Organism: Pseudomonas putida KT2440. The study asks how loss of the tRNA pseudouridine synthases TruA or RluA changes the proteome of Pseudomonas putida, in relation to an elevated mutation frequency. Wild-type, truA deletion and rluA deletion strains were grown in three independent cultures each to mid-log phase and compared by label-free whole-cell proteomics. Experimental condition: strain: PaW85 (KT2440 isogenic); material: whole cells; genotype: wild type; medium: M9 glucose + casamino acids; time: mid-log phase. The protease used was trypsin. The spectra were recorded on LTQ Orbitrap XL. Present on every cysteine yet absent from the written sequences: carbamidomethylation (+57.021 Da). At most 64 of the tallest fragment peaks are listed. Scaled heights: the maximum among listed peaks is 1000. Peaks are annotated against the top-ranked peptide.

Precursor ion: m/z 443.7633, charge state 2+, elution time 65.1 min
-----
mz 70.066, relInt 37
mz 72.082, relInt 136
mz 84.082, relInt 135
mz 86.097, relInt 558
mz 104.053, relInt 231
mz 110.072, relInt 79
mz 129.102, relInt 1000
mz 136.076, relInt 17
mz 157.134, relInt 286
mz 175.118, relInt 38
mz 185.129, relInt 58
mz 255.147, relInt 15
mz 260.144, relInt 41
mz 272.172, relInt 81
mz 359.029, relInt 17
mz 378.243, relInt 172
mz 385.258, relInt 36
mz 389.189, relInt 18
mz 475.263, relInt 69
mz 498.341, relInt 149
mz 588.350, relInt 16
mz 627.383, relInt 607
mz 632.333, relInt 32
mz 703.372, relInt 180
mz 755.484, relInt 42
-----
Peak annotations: 627.383 -> y(5), 86.097 -> imm(L/I), 104.053 -> imm(M), 378.243 -> y(6)^2+, 498.341 -> y(4), 84.082 -> imm(K-NH3), 272.172 -> y(2), 755.484 -> y(6), 260.144 -> b(2), 175.118 -> y(1), 70.066 -> imm(P), 385.258 -> y(3), 389.189 -> b(3), 255.147 -> y(2)-NH3
Peptide call: MKELIPR, probability 99%
Error: +1.6 ppm; Share of listed intensity explained: 53%; Organism: Pseudomonas putida; Order not fixed by the main ion series: none